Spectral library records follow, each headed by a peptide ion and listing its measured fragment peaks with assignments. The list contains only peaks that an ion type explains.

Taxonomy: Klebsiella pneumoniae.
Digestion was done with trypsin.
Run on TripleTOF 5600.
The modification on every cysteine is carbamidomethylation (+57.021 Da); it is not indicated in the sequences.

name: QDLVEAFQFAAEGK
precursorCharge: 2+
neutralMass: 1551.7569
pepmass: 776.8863
mass: [120.08, 129.10, 130.09, 147.11, 186.12, 201.09, 201.12, 204.13, 216.10, 219.11, 226.08, 227.07, 229.12, 244.09, 276.14, 315.17, 333.18, 339.17, 340.15, 347.17, 357.18, 404.21, 438.23, 439.22, 475.25, 567.28, 622.32, 733.35, 750.38, 897.45, 1097.52, 1196.59]
abundance: [540, 320, 184, 182, 158, 176, 227, 599, 197, 153, 554, 269, 261, 999, 256, 376, 213, 481, 304, 206, 880, 434, 188, 193, 443, 161, 408, 234, 179, 225, 255, 134]
annotation: ["F immonium", "y1-18", "y1-17", "y1", "y2-18", "internal EA", "internal DL-28", "y2", "a2", "internal AF", "b2-18", "b2-17", "internal DL", "b2", "internal FQ", "y3-18", "y3", "b3-18", "b3-17", "internal AFQ", "b3", "y4", "b4-18", "b4-17", "y5", "b5-18", "y6", "y7-17", "y7", "y8", "y10", "y11"]
Match confidence: confident, 99%

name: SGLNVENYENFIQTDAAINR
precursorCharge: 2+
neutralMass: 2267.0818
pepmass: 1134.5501
mass: [171.11, 175.12, 186.12, 214.12, 228.13, 229.12, 244.09, 258.15, 272.14, 285.16, 289.16, 343.16, 354.18, 355.16, 372.19, 402.25, 407.16, 443.26, 453.25, 454.23, 471.26, 473.28, 527.29, 544.32, 582.29, 583.28, 659.35, 697.31, 760.39, 870.44, 871.43, 888.45, 1001.54, 1148.62, 1245.62, 1262.65, 1373.69, 1374.68, 1391.70, 1554.76, 1668.80, 1780.82, 1797.84]
abundance: [55, 276, 125, 67, 220, 52, 43, 291, 154, 60, 290, 45, 58, 135, 253, 172, 65, 49, 50, 209, 173, 260, 40, 999, 57, 134, 230, 50, 467, 173, 188, 564, 439, 340, 159, 406, 58, 106, 356, 264, 240, 57, 231]
annotation: ["internal GL", "y1", "internal NV-28", "internal NV", "internal LN", "internal VE", "internal EN", "b3", "y2-17", "internal GLN", "y2", "internal NVE", "b4-18", "b4-17", "b4", "y3", "internal ENY", "a5", "b5-18", "b5-17", "b5", "y4", "y5-17", "y5", "b6-18", "b6-17", "y6", "b7-17", "y7", "y8-18", "y8-17", "y8", "y9", "y10", "y11-17", "y11", "y12-18", "y12-17", "y12", "y13", "y14", "y15-17", "y15"]
Match confidence: confident, 99%